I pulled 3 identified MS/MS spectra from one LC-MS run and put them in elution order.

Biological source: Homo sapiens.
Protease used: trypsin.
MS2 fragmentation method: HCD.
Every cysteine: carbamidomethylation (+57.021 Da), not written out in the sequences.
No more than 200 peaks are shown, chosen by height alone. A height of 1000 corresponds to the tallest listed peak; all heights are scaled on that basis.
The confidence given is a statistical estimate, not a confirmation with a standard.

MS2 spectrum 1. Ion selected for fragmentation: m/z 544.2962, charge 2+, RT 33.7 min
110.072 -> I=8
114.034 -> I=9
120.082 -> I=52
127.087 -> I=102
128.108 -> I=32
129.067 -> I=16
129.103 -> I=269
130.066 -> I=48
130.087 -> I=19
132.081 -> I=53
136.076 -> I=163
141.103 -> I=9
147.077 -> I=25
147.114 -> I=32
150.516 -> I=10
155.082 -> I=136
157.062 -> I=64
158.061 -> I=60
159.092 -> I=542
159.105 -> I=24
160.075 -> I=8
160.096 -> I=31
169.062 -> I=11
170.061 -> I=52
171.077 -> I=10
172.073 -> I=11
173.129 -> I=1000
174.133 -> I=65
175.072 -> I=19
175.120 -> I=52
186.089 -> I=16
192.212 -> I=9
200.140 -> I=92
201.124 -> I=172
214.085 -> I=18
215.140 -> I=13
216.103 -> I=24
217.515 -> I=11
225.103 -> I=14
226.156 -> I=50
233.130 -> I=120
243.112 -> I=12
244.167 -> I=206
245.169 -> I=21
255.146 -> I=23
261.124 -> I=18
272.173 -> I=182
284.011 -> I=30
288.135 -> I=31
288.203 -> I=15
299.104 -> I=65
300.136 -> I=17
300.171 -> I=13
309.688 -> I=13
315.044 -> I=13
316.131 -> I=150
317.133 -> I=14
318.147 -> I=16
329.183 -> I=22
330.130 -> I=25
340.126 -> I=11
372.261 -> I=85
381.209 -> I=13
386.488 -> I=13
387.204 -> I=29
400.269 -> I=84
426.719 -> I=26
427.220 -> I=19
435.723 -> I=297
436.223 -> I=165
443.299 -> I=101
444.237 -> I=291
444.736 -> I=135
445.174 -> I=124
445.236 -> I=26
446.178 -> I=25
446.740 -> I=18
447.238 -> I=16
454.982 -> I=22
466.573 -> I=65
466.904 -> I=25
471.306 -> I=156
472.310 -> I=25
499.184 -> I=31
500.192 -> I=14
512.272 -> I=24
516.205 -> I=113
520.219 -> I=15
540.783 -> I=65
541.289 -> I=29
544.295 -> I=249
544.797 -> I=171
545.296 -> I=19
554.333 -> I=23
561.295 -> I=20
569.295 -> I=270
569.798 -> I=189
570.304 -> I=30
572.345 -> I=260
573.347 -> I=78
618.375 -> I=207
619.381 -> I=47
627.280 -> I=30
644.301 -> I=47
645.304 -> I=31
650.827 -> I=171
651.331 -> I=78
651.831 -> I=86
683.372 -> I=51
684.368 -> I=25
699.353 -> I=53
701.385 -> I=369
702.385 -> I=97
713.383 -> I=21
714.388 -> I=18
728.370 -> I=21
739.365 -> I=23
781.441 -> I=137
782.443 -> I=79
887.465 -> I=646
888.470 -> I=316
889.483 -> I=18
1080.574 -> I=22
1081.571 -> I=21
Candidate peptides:
1) SIWEEAKPK - 99%
Bond coverage: 7 of 8; Source protein: Intraflagellar transport protein 172 homolog (IFT172, Q9UG01); Order not shown by the fragments: S1-I2
Identified fragments: y1-H2O+ 129.10; y1-NH3+ 130.09; y1+ 147.11; Imm-W 159.09; Imm-W 13C 160.10; a2+ 173.13; a2+ 13C 174.13; internal AK 200.14; b2+ 201.12; y2-H2O+ 226.16; y2+ 244.17; y2+ 13C 245.17; internal WE-CO 288.14; internal IW 300.17; internal WE 316.13; internal WE 13C 317.13; internal EAK 329.18; internal EEA 330.13; y3+ 372.26; b3+ 387.20; y7-NH3++ 435.72; y7-NH3++ 13C 436.22; y4+ 443.30; y7++ 444.24; y7++ 13C 444.74; internal WEE 445.17; y7++ 13C2 445.24; internal WEE 13C 446.18; precursor++ 544.30; precursor++ 13C 544.80; precursor++ 13C2 545.30; y5-H2O+ 554.33; y5+ 572.35; y5+ 13C 573.35; b5-H2O+ 627.28; y6-H2O+ 683.37; y6+ 701.39; y6+ 13C 702.39; y7+ 887.47; y7+ 13C 888.47

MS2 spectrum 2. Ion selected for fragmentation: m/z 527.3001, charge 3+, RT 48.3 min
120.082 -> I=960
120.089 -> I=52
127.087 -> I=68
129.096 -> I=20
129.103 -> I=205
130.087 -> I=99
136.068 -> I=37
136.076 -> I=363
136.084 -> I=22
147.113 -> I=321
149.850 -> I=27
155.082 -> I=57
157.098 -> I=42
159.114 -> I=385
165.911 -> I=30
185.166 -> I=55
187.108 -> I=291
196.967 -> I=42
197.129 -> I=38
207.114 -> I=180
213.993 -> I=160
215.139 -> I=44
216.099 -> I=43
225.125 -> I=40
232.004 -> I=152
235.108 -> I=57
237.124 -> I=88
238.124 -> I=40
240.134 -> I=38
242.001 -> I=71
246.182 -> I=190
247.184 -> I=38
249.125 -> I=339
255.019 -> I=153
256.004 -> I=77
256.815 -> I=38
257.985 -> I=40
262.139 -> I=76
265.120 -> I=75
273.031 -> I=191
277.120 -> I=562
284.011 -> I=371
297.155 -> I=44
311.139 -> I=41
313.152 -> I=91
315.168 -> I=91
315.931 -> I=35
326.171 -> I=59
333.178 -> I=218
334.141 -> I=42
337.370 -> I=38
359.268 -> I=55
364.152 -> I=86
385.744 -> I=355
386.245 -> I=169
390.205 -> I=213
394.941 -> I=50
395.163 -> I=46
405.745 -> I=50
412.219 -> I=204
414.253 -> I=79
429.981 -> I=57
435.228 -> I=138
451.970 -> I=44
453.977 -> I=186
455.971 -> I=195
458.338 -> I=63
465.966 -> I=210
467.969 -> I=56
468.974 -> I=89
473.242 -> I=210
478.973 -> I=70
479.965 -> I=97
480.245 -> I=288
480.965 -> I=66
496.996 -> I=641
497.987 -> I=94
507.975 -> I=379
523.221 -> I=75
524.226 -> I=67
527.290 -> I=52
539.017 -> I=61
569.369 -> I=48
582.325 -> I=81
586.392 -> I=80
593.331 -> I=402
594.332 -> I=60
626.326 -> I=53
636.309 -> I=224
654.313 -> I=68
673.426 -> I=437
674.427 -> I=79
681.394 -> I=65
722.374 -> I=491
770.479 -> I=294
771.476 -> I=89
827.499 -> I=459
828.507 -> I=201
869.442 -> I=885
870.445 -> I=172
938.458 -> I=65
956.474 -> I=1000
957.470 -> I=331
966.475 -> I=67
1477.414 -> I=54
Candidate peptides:
1) FELTYVGPSQVIVK - 99%
Bond coverage: 11 of 13; Source protein: Intraflagellar transport protein 172 homolog (IFT172, Q9UG01); Order not shown by the fragments: F1-E2, T4-Y5
Identified fragments: Imm-F 120.08; y1-H2O+ 129.10; y1-NH3+ 130.09; Imm-Y 136.08; y1+ 147.11; y2+ 246.18; y2+ 13C 247.18; a2+ 249.13; b2+ 277.12; internal SQV-H2O 297.16; internal PSQ 313.15; internal SQV 315.17; y3+ 359.27; y7++ 385.74; y7++ 13C 386.25; b3+ 390.21; y8-NH3++ 405.75; internal PSQV 412.22; y8++ 414.25; y4+ 458.34; b4-H2O+ 473.24; y5-NH3+ 569.37; y5+ 586.39; b5-H2O+ 636.31; b5+ 654.31; y6+ 673.43; y6+ 13C 674.43; y7+ 770.48; y7+ 13C 771.48; y8+ 827.50; y8+ 13C 828.51

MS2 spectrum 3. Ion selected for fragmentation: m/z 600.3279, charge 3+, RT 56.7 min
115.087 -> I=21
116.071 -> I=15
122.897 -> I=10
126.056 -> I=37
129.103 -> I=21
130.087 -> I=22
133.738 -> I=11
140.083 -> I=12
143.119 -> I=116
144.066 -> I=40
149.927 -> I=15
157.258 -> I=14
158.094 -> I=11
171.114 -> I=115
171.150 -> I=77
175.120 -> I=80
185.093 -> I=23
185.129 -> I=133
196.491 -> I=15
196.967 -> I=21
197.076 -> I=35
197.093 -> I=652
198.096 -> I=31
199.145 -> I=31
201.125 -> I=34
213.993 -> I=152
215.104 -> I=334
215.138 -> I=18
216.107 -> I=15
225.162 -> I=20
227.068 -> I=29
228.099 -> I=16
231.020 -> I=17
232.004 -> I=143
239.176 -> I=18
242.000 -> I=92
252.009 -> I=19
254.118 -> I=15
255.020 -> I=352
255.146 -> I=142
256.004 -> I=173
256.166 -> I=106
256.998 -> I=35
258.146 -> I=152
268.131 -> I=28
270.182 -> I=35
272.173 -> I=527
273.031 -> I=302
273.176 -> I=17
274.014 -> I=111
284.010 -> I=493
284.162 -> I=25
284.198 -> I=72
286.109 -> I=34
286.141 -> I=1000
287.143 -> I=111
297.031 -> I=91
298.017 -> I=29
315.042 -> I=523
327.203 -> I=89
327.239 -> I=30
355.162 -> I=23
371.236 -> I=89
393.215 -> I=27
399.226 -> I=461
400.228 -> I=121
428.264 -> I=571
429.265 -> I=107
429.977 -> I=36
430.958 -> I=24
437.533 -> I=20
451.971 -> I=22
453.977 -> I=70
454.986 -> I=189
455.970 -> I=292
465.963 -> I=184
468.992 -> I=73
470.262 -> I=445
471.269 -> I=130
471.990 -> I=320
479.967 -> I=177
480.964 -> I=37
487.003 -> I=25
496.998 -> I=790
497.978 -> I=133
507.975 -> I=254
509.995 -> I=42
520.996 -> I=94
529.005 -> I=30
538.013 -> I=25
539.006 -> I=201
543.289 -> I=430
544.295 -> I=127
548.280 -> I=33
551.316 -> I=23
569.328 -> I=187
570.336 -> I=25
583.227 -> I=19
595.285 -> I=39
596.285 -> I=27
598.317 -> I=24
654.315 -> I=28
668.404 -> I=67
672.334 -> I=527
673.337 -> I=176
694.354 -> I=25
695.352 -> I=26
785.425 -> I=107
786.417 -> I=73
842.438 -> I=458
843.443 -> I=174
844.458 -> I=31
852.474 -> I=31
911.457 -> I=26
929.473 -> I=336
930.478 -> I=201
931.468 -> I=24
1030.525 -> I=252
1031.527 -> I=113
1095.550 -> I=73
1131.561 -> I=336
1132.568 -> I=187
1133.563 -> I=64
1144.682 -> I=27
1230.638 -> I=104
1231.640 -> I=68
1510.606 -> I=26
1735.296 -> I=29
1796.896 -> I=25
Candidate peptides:
1) (ac)-TAALAVVTTSGLEDGVPR - 99%
Bond coverage: 16 of 17; Source protein: Intraflagellar transport protein 57 homolog (IFT57, Q9NWB7); Order not shown by the fragments: G15-V16
Identified fragments: a1+ 116.07; internal AV-CO 143.12; b1+ 144.07; y1-NH3+ 158.09; internal AV 171.11; internal VV-CO 171.15; y1+ 175.12; internal AL 185.13; b2-H2O+ 197.09; b2-H2O+ 13C 198.10; internal VV 199.15; internal VT 201.13; b2+ 215.10; b2+ 13C 216.11; y2-NH3+ 255.15; internal AAL 256.17; a3+ 258.15; b3-H2O+ 268.13; internal AVV 270.18; y2+ 272.17; y2+ 13C 273.18; internal LAV 284.20; b3+ 286.14; b3+ 13C 287.14; internal AALA 327.20; y7++ 393.22; b4+ 399.23; b4+ 13C 400.23; y4+ 428.26; y4+ 13C 429.27; b5+ 470.26; b5+ 13C 471.27; y5+ 543.29; y5+ 13C 544.30; b6-H2O+ 551.32; b6+ 569.33; b6+ 13C 570.34; b7+ 668.40; y6+ 672.33; y6+ 13C 673.34; y7+ 785.43; y8+ 842.44; y8+ 13C 843.44; y9-H2O+ 911.46; y9+ 929.47; y9+ 13C 930.48; y10+ 1030.53; y10+ 13C 1031.53; y11+ 1131.56; y11+ 13C 1132.57; y11+ 13C2 1133.56; y12+ 1230.64; y12+ 13C 1231.64